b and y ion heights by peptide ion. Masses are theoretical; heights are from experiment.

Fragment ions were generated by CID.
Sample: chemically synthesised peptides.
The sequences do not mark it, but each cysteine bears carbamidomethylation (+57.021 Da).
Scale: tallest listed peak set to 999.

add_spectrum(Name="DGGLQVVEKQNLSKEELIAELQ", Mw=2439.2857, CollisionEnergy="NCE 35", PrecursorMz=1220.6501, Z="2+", msms=[
    (460.240, 50, "y4"),
    (471.220, 50, "b5"),
    (570.288, 150, "b6"),
    (573.324, 50, "y5"),
    (641.344, 20, "b12^2+"),
    (669.357, 170, "b7"),
    (684.859, 40, "b13^2+"),
    (686.408, 40, "y6"),
    (798.399, 200, "b8"),
    (813.428, 130, "b15^2+"),
    (815.451, 40, "y7"),
    (877.950, 80, "b16^2+"),
    (886.475, 10, "y15^2+"),
    (926.494, 150, "b9"),
    (934.492, 160, "b17^2+"),
    (936.010, 30, "y16^2+"),
    (944.494, 50, "y8"),
    (985.544, 30, "y17^2+"),
    (991.034, 410, "b18^2+"),
    (1026.552, 330, "b19^2+"),
    (1049.573, 30, "y18^2+"),
    (1054.553, 170, "b10"),
    (1072.589, 110, "y9"),
    (1091.073, 749, "b20^2+"),
    (1106.115, 20, "y19^2+"),
    (1134.626, 70, "y20^2+"),
    (1147.616, 999, "b21^2+"),
    (1159.620, 170, "y10"),
    (1163.137, 529, "y21^2+"),
    (1168.596, 160, "b11"),
    (1272.705, 30, "y11"),
    (1281.680, 380, "b12"),
    (1368.712, 190, "b13"),
    (1386.747, 80, "y12"),
    (1496.807, 220, "b14"),
    (1514.806, 70, "y13"),
    (1625.849, 200, "b15"),
    (1642.901, 90, "y14"),
    (1754.892, 140, "b16"),
    (1771.944, 70, "y15"),
    (1867.976, 130, "b17"),
    (1871.012, 50, "y16"),
    (1981.060, 140, "b18")
])

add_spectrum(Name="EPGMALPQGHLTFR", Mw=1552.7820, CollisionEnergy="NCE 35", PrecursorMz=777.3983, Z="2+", msms=[
    (423.235, 37, "y3"),
    (478.259, 74, "y8^2+"),
    (536.319, 37, "y4"),
    (599.286, 111, "b6"),
    (664.351, 185, "y12^2+"),
    (712.877, 296, "y13^2+"),
    (730.399, 74, "y6"),
    (955.511, 999, "y8"),
    (1068.595, 111, "y9"),
    (1139.632, 74, "y10")
])

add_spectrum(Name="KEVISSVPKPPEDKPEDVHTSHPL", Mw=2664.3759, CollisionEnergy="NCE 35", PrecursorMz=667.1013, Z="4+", msms=[
    (229.155, 200, "y2"),
    (258.145, 20, "b2"),
    (322.684, 20, "b6^2+"),
    (346.180, 20, "y6^2+"),
    (357.213, 30, "b3"),
    (366.214, 20, "y3"),
    (372.219, 10, "b7^2+"),
    (388.233, 20, "b11^3+"),
    (395.714, 140, "y7^2+"),
    (453.246, 50, "y4"),
    (469.589, 20, "b13^3+"),
    (470.297, 60, "b4"),
    (484.792, 20, "b9^2+"),
    (501.907, 10, "y13^3+"),
    (517.749, 10, "y9^2+"),
    (533.319, 60, "b10^2+"),
    (534.258, 40, "y14^3+"),
    (544.638, 30, "b15^3+"),
    (554.293, 70, "y5"),
    (557.329, 50, "b5"),
    (566.275, 779, "y10^2+"),
    (581.845, 30, "b11^2+"),
    (587.652, 50, "b16^3+"),
    (609.307, 50, "y16^3+"),
    (625.995, 90, "b17^3+"),
    (630.323, 250, "y11^2+"),
    (641.658, 180, "y17^3+"),
    (644.361, 70, "b6"),
    (646.366, 100, "b12^2+"),
    (659.018, 80, "b18^3+"),
    (674.681, 20, "y18^3+"),
    (687.836, 100, "y12^2+"),
    (691.352, 70, "y6"),
    (703.880, 200, "b13^2+"),
    (704.704, 130, "b19^3+"),
    (732.703, 270, "y20^3+"),
    (738.386, 50, "b20^3+"),
    (743.430, 360, "b7"),
    (752.357, 30, "y13^2+"),
    (767.927, 110, "b14^2+"),
    (770.397, 280, "y21^3+"),
    (790.421, 80, "y7"),
    (800.884, 200, "y14^2+"),
    (803.420, 370, "y22^3+"),
    (813.083, 400, "b22^3+"),
    (816.454, 20, "b15^2+"),
    (840.483, 280, "b8"),
    (846.434, 999, "y23^3+"),
    (849.410, 779, "y15^2+"),
    (880.975, 40, "b16^2+"),
    (905.448, 40, "y8"),
    (913.458, 30, "y16^2+"),
    (938.489, 210, "b17^2+"),
    (961.984, 200, "y17^2+"),
    (968.578, 140, "b9"),
    (1011.518, 20, "y18^2+"),
    (1034.490, 20, "y9"),
    (1065.630, 20, "b10"),
    (1098.550, 40, "y20^2+"),
    (1131.543, 60, "y10"),
    (1150.592, 20, "b21^2+"),
    (1155.092, 60, "y21^2+"),
    (1259.638, 10, "y11"),
    (1406.753, 10, "b13")
])

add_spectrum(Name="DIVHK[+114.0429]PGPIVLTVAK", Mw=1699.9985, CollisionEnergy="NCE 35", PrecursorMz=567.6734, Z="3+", msms=[
    (218.150, 40, "y2"),
    (229.118, 220, "b2"),
    (266.179, 10, "y5^2+"),
    (315.713, 20, "y6^2+"),
    (317.218, 50, "y3"),
    (328.187, 50, "b3"),
    (354.195, 30, "b5^2+"),
    (402.722, 50, "b6^2+"),
    (418.266, 160, "y4"),
    (420.781, 619, "y8^2+"),
    (431.233, 160, "b7^2+"),
    (449.292, 30, "y9^2+"),
    (465.246, 270, "b4"),
    (479.759, 230, "b8^2+"),
    (497.818, 519, "y10^2+"),
    (531.350, 549, "y5"),
    (536.301, 769, "b9^2+"),
    (585.835, 220, "b10^2+"),
    (618.887, 320, "y11^2+"),
    (630.419, 999, "y6"),
    (642.377, 160, "b11^2+"),
    (687.417, 669, "y12^2+"),
    (692.901, 60, "b12^2+"),
    (707.383, 250, "b5"),
    (736.951, 869, "y13^2+"),
    (742.435, 100, "b13^2+"),
    (743.503, 220, "y7"),
    (777.954, 130, "b14^2+"),
    (793.493, 20, "y14^2+"),
    (804.436, 20, "b6"),
    (840.555, 340, "y8"),
    (861.458, 240, "b7"),
    (897.577, 120, "y9"),
    (994.630, 120, "y10"),
    (1071.595, 10, "b9")
])

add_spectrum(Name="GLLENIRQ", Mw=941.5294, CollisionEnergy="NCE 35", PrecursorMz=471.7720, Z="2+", msms=[
    (147.076, 140, "y1"),
    (171.113, 170, "b2"),
    (284.197, 270, "b3"),
    (303.178, 619, "y2"),
    (330.177, 20, "y5^2+"),
    (386.719, 999, "y6^2+"),
    (398.737, 130, "b7^2+"),
    (413.239, 270, "b4"),
    (416.262, 240, "y3"),
    (443.261, 70, "y7^2+"),
    (527.282, 90, "b5"),
    (530.305, 609, "y4"),
    (640.366, 270, "b6"),
    (659.347, 779, "y5"),
    (772.431, 390, "y6"),
    (796.468, 599, "b7")
])

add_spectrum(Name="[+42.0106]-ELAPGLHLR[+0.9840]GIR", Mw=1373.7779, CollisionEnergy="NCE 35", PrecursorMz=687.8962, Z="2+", msms=[
    (285.145, 180, "b2"),
    (345.224, 70, "y3"),
    (356.182, 90, "b3"),
    (376.730, 10, "y6^2+"),
    (461.783, 10, "y8^2+"),
    (502.310, 180, "y4"),
    (510.256, 999, "b5"),
    (545.828, 180, "y10^2+"),
    (602.370, 170, "y11^2+"),
    (615.394, 60, "y5"),
    (623.340, 20, "b6"),
    (752.453, 130, "y6"),
    (760.399, 40, "b7"),
    (865.537, 20, "y7"),
    (873.483, 30, "b8"),
    (922.558, 40, "y8"),
    (1019.611, 549, "y9"),
    (1030.568, 20, "b9"),
    (1090.648, 30, "y10"),
    (1200.674, 40, "b11")
])

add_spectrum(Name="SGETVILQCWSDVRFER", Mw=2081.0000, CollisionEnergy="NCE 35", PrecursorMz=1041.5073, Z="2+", msms=[
    (451.230, 70, "y3"),
    (474.219, 90, "b5"),
    (547.773, 50, "y8^2+"),
    (587.304, 90, "b6"),
    (607.331, 50, "y4"),
    (627.788, 20, "y9^2+"),
    (700.388, 80, "b7"),
    (706.399, 999, "y5"),
    (748.359, 100, "y11^2+"),
    (804.901, 140, "y12^2+"),
    (816.396, 30, "b14^2+"),
    (821.426, 50, "y6"),
    (828.446, 70, "b8"),
    (854.435, 120, "y13^2+"),
    (904.959, 460, "y14^2+"),
    (908.458, 70, "y7"),
    (954.451, 20, "b16^2+"),
    (969.481, 160, "y15^2+"),
    (988.477, 210, "b9"),
    (997.991, 370, "y16^2+"),
    (1094.538, 70, "y8"),
    (1174.556, 50, "b10"),
    (1254.568, 80, "y9"),
    (1261.588, 10, "b11"),
    (1376.615, 190, "b12"),
    (1382.627, 80, "y10"),
    (1475.683, 20, "b13"),
    (1495.711, 90, "y11"),
    (1608.795, 50, "y12"),
    (1631.785, 60, "b14"),
    (1778.853, 30, "b15"),
    (1907.896, 450, "b16")
])

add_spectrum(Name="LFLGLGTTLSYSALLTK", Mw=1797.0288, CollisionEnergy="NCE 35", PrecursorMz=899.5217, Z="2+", msms=[
    (261.160, 10, "b2"),
    (361.245, 80, "y3"),
    (431.265, 30, "b4"),
    (441.750, 20, "y8^2+"),
    (474.329, 20, "y4"),
    (544.349, 30, "b5"),
    (545.366, 70, "y5"),
    (548.816, 80, "y10^2+"),
    (632.398, 390, "y6"),
    (684.393, 220, "y13^2+"),
    (702.419, 20, "b7"),
    (769.445, 280, "y15^2+"),
    (795.461, 420, "y7"),
    (803.466, 140, "b8"),
    (842.980, 60, "y16^2+"),
    (882.493, 999, "y8"),
    (916.550, 80, "b9"),
    (995.577, 320, "y9"),
    (1003.582, 110, "b10"),
    (1096.625, 300, "y10"),
    (1166.646, 110, "b11"),
    (1197.672, 180, "y11"),
    (1254.694, 789, "y12"),
    (1324.715, 20, "b13"),
    (1367.778, 40, "y13"),
    (1424.800, 120, "y14"),
    (1437.799, 40, "b14"),
    (1550.883, 40, "b15"),
    (1651.931, 20, "b16")
])

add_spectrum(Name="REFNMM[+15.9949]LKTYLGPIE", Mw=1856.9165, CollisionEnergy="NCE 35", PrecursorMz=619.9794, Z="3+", msms=[
    (358.197, 30, "y3"),
    (413.173, 20, "b6^2+"),
    (415.219, 80, "y4"),
    (469.715, 20, "b7^2+"),
    (528.303, 30, "y5"),
    (533.762, 220, "b8^2+"),
    (547.262, 20, "b4"),
    (584.286, 30, "b9^2+"),
    (590.818, 20, "y10^2+"),
    (665.818, 70, "b10^2+"),
    (678.303, 10, "b5"),
    (722.360, 340, "b11^2+"),
    (750.871, 390, "b12^2+"),
    (792.414, 30, "y7"),
    (799.397, 20, "b13^2+"),
    (855.939, 999, "b14^2+"),
    (938.422, 30, "b7")
])